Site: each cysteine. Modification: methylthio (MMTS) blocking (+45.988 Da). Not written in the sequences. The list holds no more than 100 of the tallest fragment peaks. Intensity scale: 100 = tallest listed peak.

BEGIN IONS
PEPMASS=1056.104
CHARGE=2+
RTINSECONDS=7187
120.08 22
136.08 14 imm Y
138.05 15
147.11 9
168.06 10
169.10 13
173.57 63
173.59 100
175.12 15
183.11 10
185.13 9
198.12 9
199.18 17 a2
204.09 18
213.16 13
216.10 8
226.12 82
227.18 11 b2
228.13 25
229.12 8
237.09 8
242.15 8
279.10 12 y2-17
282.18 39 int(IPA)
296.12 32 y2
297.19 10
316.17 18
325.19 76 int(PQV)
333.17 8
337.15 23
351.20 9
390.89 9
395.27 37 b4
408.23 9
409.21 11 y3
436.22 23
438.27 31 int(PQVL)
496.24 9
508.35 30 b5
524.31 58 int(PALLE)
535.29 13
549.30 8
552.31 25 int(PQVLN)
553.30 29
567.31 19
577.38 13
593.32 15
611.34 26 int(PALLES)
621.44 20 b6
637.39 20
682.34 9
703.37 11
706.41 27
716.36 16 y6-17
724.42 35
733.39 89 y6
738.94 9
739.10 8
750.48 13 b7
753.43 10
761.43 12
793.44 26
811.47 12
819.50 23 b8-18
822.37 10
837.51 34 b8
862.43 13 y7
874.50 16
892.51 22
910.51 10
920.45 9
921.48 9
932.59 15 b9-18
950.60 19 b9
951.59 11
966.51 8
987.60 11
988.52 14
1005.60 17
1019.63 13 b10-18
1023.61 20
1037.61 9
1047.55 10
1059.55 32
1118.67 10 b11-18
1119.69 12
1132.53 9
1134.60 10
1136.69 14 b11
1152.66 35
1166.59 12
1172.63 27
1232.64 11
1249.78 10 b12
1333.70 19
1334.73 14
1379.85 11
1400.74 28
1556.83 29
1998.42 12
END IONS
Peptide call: LIPALLESLSVLEPQVLNY, very strong
Theoretical neutral mass: 2110.1926 Da; Backbone bonds with an ion: 12 of 18; Protein's organism: Mus musculus; Cleavage: one end was not made by the enzyme; Stretches of unproven order: P3-A4, S10-V11, P14-V16, N18-Y19

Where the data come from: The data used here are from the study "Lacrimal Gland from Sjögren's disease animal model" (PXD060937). Source organism: Mus musculus. Sample details: material: lacrimal gland; strain: BALB/c; health: healthy control; time: 38 weeks of age; extract: urea lysate, S-Trap tryptic digest. Digested with trypsin. Measured on Orbitrap Fusion ETD (HCD).